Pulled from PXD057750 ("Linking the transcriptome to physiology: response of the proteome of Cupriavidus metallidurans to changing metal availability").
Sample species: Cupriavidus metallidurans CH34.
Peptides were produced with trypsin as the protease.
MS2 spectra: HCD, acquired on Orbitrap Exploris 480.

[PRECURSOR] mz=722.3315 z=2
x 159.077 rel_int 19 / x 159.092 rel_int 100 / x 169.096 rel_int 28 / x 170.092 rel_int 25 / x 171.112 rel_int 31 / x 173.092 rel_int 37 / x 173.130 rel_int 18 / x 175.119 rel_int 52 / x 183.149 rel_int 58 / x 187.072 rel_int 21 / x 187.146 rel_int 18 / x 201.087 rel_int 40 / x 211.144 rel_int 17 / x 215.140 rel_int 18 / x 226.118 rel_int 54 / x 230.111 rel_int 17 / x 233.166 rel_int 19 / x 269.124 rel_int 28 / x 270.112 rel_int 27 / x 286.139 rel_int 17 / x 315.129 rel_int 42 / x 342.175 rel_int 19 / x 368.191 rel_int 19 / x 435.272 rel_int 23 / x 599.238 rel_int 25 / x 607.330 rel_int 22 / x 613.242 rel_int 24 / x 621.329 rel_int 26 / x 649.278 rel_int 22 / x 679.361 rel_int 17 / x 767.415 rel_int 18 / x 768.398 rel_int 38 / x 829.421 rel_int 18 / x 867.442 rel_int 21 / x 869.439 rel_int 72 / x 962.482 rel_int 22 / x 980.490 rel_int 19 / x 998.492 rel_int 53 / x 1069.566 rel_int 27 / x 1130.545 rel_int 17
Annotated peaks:
| m/z | ion |
|---|---|
| 175.119 | y1 |
| 435.272 | y3 |
| 621.329 | y5 |
| 768.398 | y6 |
| 869.439 | y7 |
| 998.492 | y8 |
| 201.087 | b2 |
| 315.129 | b3 |
| 980.490 | y8-H2O |
| 173.092 | a2 |
Plausible peptides: {"AENMETFADLFR": "very high, 99%"}
Formula: C63H94N16O21S | Monoisotopic mass: 1442.6500 Da | Precursor error: -1.1 ppm | Intensity explained: 34% | Bond coverage: 8 of 11